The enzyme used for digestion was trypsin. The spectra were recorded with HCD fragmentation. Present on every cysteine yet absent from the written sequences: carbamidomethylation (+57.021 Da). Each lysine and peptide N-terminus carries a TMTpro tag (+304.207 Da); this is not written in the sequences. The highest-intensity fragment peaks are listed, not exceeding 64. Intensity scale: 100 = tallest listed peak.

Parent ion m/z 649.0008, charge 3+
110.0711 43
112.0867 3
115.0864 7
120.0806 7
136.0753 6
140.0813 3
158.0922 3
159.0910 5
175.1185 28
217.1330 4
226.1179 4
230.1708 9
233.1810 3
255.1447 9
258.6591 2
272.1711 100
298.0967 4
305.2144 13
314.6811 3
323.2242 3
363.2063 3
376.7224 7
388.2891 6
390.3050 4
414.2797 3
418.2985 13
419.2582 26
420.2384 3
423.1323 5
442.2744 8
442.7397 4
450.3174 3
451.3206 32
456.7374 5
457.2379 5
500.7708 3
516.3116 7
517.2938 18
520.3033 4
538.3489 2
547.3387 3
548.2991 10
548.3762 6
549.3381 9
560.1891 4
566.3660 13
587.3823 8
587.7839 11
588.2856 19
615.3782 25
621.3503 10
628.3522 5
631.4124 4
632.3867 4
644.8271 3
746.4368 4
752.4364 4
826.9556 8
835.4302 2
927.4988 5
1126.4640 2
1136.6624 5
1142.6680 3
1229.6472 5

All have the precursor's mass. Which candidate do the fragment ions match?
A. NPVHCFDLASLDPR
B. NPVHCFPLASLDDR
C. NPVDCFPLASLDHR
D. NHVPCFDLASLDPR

NPVHCFDLASLDPR, choice A. Series b and y, matched ions: 9 for A, 7 for B, 4 for C and 7 for D.

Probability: 0.99
Explained peaks: {"y1": 175.1185, "y2": 272.1711, "b1": 419.2582, "b2": 516.3116, "b3": 615.3782, "b4": 752.4364, "b4^2+": 376.7224, "b5^2+": 456.7374, "b7^2+": 587.7839, "y1-NH3": 158.0922, "y2-NH3": 255.1447, "y10-H2O^2+": 588.2856, "a3": 587.3823, "int. HC": 298.0967, "int. CFD": 423.1323, "int. HCFD": 560.1891, "Imm-H": 110.0711, "Imm-R-NH3": 112.0867, "Imm-F": 120.0806, "whole tag": 305.2144, "b5^2+ 13C": 457.2379}